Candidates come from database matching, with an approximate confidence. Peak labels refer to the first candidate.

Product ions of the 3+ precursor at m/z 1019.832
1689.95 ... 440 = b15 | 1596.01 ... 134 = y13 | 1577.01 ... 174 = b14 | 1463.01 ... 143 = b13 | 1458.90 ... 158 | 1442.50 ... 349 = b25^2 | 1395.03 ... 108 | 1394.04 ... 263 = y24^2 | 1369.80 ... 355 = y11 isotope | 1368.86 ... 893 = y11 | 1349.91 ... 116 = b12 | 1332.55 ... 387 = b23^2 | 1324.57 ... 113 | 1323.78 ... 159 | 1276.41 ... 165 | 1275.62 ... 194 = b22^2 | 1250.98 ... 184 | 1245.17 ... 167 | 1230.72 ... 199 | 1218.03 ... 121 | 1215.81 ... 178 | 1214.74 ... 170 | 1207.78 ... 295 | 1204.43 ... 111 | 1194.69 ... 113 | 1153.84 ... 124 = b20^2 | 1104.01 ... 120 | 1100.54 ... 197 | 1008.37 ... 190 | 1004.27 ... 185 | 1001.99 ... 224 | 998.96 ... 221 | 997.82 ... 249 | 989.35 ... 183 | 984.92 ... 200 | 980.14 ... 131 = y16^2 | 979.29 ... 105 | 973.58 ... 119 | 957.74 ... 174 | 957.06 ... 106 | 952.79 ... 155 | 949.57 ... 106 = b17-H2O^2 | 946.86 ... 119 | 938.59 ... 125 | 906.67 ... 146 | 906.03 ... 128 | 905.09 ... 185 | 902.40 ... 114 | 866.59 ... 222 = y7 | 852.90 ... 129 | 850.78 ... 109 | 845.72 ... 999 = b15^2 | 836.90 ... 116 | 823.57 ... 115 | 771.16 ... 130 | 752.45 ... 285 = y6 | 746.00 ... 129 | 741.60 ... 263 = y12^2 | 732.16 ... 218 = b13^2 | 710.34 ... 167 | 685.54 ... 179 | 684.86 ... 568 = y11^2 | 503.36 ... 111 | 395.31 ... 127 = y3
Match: [Carbamidomethyl]-TLDIGGDKELSYLNLPEEM[Oxidation]NPFLGYR, 0.25; or [Carbamidomethyl]-TLDIGGDKELSYLNLP[Oxidation]EEMNPFLGYR, 0.25; or TLDIGGDK[Carbamidomethyl]ELSYLNLPEEM[Oxidation]NPFLGYR, 0.05; or other, 0.45
Precursor neutral mass: 3056.474 Da

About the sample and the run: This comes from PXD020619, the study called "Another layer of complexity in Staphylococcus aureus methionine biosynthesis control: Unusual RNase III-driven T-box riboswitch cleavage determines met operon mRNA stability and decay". Biological source: Staphylococcus aureus subsp. aureus str. Newman. Sample conditions: strain: Newman; material: cells; medium: chemically defined medium without methionine; treatment: methionine addition after methionine deprivation; dose: 10 mM methionine; time: 60 min after methionine addition; method: Orbitrap Elite, label-free. Cleavage enzyme: trypsin. Peptides were fragmented with CID. Fragments were measured at unit resolution, so match them within 0.5 m/z.